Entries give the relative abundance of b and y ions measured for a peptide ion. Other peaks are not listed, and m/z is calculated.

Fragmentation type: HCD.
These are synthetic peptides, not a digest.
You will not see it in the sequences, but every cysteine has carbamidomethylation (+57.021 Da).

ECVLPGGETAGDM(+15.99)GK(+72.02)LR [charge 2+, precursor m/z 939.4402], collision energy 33
	[1588.800,1.4] [y15]
	[1489.732,5.5] [y14]
	[1376.647,100.0] [y13]
	[1279.595,14.0] [y12]
	[1222.573,6.4] [y11]
	[1165.552,5.9] [y10]
	[1036.509,13.9] [y9]
	[935.461,8.4] [y8]
	[864.424,12.4] [y7]
	[807.403,2.5] [y6]
	[745.369,5.4] [y14++]
	[692.376,14.4] [y5]
	[688.827,37.1] [y13++]
	[545.341,4.1] [y4]
	[488.319,1.1] [y3]
	[288.203,4.2] [y2]
	[175.119,7.2] [y1]

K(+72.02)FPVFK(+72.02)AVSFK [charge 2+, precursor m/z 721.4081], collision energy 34
	[1094.625,100.0] [y9]
	[997.572,23.2] [y8]
	[898.503,60.5] [y7]
	[751.435,14.4] [y6]
	[551.319,28.9] [y5]
	[547.816,17.3] [y9++]
	[544.313,14.0] [b4]
	[480.282,20.0] [y4]
	[381.213,31.1] [y3]
	[348.192,37.0] [b2]
	[147.113,38.4] [y1]

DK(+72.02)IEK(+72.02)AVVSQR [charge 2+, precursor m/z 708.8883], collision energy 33
	[1101.626,4.5] [y9]
	[988.542,6.5] [y8]
	[928.499,1.5] [b7]
	[859.500,3.1] [y7]
	[829.430,4.8] [b6]
	[758.393,2.8] [b5]
	[659.383,3.9] [y6]
	[588.346,2.1] [y5]
	[558.277,7.5] [b4]
	[514.287,2.5] [b8++]
	[489.278,2.1] [y4]
	[429.234,25.3] [b3]
	[390.210,5.6] [y3]
	[316.150,100.0] [b2]
	[303.178,1.5] [y2]
	[175.119,21.6] [y1]

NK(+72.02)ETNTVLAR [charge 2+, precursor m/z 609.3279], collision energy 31
	[1103.605,2.2] [y9]
	[1043.537,0.3] [b9]
	[903.489,100.0] [y8]
	[774.447,64.8] [y7]
	[760.347,2.1] [b6]
	[673.399,21.5] [y6]
	[659.299,0.4] [b5]
	[559.356,14.9] [y5]
	[552.306,5.4] [y9++]
	[545.257,4.5] [b4]
	[458.309,11.8] [y4]
	[452.248,0.1] [y8++]
	[444.209,18.0] [b3]
	[387.727,0.3] [y7++]
	[359.240,21.7] [y3]
	[315.166,69.6] [b2]
	[246.156,17.0] [y2]
	[175.119,18.9] [y1]

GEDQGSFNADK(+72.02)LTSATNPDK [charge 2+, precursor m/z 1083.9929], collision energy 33
	[1737.829,14.1] [y16]
	[1593.776,17.8] [y14]
	[1446.707,34.3] [y13]
	[1332.664,39.8] [y12]
	[1261.627,38.0] [y11]
	[1146.600,34.2] [y10]
	[946.484,51.6] [y9]
	[833.400,55.2] [y8]
	[732.352,48.2] [y7]
	[645.320,20.2] [y6]
	[574.283,28.5] [y5]
	[473.235,39.7] [y4]
	[359.193,100.0] [y3]
	[302.098,17.2] [b3]
	[262.140,19.3] [y2]
	[187.071,24.2] [b2]
	[147.113,20.7] [y1]